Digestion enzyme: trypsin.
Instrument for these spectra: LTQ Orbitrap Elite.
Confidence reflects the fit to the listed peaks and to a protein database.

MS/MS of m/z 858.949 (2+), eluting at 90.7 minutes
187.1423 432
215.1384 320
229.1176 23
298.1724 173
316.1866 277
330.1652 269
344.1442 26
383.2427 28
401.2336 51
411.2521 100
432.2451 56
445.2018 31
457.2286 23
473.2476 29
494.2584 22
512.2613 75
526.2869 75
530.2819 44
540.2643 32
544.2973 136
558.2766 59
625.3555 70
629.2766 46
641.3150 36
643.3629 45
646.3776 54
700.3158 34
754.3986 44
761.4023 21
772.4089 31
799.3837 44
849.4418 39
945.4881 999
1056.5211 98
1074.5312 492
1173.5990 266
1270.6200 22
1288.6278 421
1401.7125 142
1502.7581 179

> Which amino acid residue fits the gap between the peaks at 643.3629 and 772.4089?
A residue mass of 129.0426, that of glutamate (E), matches the observed gap of 129.0460.

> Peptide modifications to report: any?
Negative.

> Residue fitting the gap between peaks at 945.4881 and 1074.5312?
With a residue mass of 129.0426, glutamate (E) matches the gap of 129.0431.

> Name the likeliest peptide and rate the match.
TITLDVEPSDTIDAVK (0.99)

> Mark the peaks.
945.4881 y9+
1074.5312 y10+
187.1423 a2+
1288.6278 y12+
215.1384 b2+
316.1866 b3+
330.1652 internal TLD
1173.5990 y11+
1502.7581 y14+
298.1724 b3-H2O+
1401.7125 y13+
544.2973 b5+
1056.5211 y10-H2O+
526.2869 b5-H2O+
625.3555 b6-H2O+
432.2451 y4+
646.3776 y6+
629.2766 internal PSDTID
643.3629 b6+
754.3986 b7-H2O+
772.4089 b7+
473.2476 y9++
344.1442 internal DVE
229.1176 internal LD
457.2286 internal LDVE
1270.6200 y12-H2O+
761.4023 y7+

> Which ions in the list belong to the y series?
y4, y6, y7, y9, y10, y11, y12, y13 and y14.

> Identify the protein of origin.
Ubiquitin-like domain-containing protein (POCTA_138.1.T0260305, A0A8S1TL76, Paramecium octaurelia), residues 58 to 73 (other genes whose proteins hold it: 5).

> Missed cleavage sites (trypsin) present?
Zero missed sites.

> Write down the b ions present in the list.
b2, b3, b5, b6 and b7.